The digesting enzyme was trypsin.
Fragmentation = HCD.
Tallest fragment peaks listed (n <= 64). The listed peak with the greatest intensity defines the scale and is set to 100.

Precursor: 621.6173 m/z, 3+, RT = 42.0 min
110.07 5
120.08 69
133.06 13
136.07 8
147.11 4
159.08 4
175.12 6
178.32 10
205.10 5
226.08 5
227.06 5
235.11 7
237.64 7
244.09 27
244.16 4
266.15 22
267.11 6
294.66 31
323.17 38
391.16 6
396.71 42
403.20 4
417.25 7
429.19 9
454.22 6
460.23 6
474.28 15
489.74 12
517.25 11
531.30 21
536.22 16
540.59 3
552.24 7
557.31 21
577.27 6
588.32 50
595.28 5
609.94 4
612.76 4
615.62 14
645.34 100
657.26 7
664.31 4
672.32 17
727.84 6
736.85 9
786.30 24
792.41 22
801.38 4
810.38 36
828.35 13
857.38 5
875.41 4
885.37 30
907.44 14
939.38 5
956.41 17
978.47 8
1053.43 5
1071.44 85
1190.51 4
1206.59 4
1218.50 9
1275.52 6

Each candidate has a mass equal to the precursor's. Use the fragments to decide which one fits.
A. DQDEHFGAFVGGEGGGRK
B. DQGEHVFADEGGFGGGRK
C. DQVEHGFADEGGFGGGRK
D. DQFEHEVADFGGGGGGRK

Selected: D, DQFEHEVADFGGGGGGRK.

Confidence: high, 99%
Identified fragments: imm H (110.07), imm F (120.08), y1 (147.11), internal FG (205.10), b2-18 (226.08), b2-17 (227.06), y5^2+ (237.64), b2 (244.09), y6^2+ (266.15), internal EH (267.11), y7^2+ (294.66), y8^2+ (323.17), b3 (391.16), y9^2+ (396.71), y4 (417.25), y10^2+ (454.22), y5 (474.28), y11^2+ (489.74), y6 (531.30), b9^2+ (536.22), y16^3+ (540.59), y7 (588.32), y13-17^2+ (595.28), precursor-18^3+ (615.62), y8 (645.34), b5 (657.26), y14^2+ (672.32), y15-18^2+ (727.84), y15^2+ (736.85), b6 (786.30), y9 (792.41), y16-18^2+ (801.38), y16^2+ (810.38), a7 (857.38), b7 (885.37), y10 (907.44), b8-17 (939.38), b8 (956.41), y11 (978.47), b9-18 (1053.43), b9 (1071.44), a10 (1190.51), y13 (1206.59), b10 (1218.50), b11 (1275.52)